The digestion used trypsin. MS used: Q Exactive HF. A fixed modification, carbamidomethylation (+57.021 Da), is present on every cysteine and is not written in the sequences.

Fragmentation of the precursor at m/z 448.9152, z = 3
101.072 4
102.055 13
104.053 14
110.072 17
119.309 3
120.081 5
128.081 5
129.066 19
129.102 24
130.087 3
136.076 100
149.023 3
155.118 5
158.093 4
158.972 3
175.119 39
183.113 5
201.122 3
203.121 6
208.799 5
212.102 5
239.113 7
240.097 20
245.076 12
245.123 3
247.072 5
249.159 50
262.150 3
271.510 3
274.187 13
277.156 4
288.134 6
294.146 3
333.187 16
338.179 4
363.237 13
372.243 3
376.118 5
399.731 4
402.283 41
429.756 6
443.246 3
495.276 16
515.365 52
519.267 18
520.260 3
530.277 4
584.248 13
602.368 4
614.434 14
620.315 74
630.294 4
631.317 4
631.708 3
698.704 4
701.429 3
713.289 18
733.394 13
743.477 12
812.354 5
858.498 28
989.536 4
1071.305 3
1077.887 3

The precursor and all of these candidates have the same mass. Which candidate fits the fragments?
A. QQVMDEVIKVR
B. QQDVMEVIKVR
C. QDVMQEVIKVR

A
Matches among the b and y ions: 11 for A, 7 for B and 7 for C.

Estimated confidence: high, 99%
Explained peaks: 175.119 y1; 274.187 y2; 402.283 y3; 515.365 y4; 614.434 y5; 743.477 y6; 372.243 y6^2; 858.498 y7; 429.756 y7^2; 989.536 y8; 495.276 y8^2; 158.093 y1-NH3; 363.237 y6-H2O^2; 239.113 b2-H2O; 240.097 b2-NH3; 338.179 b3-H2O; 584.248 b5-H2O; 713.289 b6-H2O; 812.354 b7-H2O; 101.072 a1; 245.076 internal-DE; 247.072 internal-MD; 376.118 internal-MDE; 102.055 immonium E; 104.053 immonium M